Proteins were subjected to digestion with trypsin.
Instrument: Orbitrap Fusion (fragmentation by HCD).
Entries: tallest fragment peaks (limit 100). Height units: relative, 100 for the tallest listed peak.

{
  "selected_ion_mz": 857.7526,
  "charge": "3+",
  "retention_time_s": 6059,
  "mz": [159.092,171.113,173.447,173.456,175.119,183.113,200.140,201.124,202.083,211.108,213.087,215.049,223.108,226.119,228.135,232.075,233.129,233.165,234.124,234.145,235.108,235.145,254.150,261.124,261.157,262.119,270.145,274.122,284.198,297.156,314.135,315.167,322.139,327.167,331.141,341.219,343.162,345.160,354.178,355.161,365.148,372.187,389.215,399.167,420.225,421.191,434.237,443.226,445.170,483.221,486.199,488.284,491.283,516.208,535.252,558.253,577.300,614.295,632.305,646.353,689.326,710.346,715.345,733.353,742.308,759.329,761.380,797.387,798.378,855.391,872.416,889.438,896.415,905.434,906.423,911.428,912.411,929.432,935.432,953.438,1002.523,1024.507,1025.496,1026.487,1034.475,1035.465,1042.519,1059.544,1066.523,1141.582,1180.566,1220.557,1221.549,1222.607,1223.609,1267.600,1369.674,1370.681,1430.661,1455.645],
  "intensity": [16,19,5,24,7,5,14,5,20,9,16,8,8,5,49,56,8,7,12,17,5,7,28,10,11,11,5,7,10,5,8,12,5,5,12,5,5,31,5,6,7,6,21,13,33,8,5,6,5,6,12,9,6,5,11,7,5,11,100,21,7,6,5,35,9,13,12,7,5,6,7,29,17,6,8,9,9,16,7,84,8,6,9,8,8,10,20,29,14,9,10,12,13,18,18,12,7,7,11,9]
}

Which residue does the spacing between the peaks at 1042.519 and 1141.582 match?
Measured gap 99.063 versus residue mass 99.068: a match to valine (V).

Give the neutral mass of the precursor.
Evaluating 3 × (m/z − 1.00728) gives 2570.236 Da.

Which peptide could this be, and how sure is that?
GIINSDGASNIVYSNIGYTPDWSK
How sure: very high

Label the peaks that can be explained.
159.092 (immonium W), 171.113 (b(2)), 234.145 (y(2)), 284.198 (b(3)), 297.156 (internal INS-H2O), 314.135 (internal TPD), 315.167 (internal INS), 322.139 (internal GYT), 341.219 (internal IIN), 365.148 (internal YSN), 372.187 (internal SNIG), 399.167 (internal PDW), 420.225 (y(3)), 486.199 (internal PDWS), 535.252 (y(4)), 614.295 (y(5)-H2O), 632.305 (y(5)), 710.346 (b(8)-H2O), 715.345 (y(6)-H2O), 733.353 (y(6)), 797.387 (b(9)-H2O), 896.415 (y(7)), 911.428 (b(10)-H2O), 912.411 (b(10)-NH3), 929.432 (b(10)), 935.432 (y(8)-H2O), 953.438 (y(8)), 1024.507 (b(11)-H2O), 1025.496 (b(11)-NH3), 1042.519 (b(11)), 1066.523 (y(9)), 1141.582 (b(12)), 1180.566 (y(10)), 1267.600 (y(11)), 1430.661 (y(12))